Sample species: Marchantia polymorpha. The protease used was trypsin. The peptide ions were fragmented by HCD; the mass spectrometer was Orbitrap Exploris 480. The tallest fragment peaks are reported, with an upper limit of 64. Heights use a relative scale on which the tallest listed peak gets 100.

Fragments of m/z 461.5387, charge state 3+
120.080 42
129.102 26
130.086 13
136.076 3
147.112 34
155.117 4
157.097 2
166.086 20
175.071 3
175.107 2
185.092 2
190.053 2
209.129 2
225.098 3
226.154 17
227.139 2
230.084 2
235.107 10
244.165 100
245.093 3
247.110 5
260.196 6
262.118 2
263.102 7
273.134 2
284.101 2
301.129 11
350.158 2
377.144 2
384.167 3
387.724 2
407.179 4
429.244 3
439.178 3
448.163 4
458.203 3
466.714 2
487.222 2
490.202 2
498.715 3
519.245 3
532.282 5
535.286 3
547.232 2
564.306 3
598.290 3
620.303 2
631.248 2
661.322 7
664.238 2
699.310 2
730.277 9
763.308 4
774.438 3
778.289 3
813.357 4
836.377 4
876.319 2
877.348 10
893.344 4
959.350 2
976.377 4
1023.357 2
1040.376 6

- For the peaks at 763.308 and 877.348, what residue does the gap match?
  For a gap of 114.040, the match is asparagine (N), with residue mass 114.043.

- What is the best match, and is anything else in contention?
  {"VM[+15.9949]YHSENFDPK": "very strong"}

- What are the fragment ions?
  147.11 [y1] | 244.17 [y2] | 620.30 [y5] | 836.38 [y7] | 487.22 [y8++] | 247.11 [b2] | 547.23 [b4] | 763.31 [b6] | 877.35 [b7] | 439.18 [b7++] | 129.10 [y1-H2O] | 130.09 [y1-NH3] | 226.15 [y2-H2O] | 227.14 [y2-NH3] | 699.31 [b6-CH4SO] | 225.10 [int HS] | 235.11 [int FD-CO] | 262.12 [int NF] | 263.10 [int FD] | 273.13 [int YH-CO] | 301.13 [int YH] | 377.14 [int NFD] | 448.16 [int M[+15.9949]YH] | 120.08 [imm(F)] | 136.08 [imm(Y)]

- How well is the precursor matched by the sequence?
  The computed m/z is 461.5397; the error is therefore -2.2 ppm.

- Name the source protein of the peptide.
  Exocyst complex component SEC5 (Mp_4g01630, A0AAF6B586), residues 222 to 232 (not unique: other genes encoding it, 1).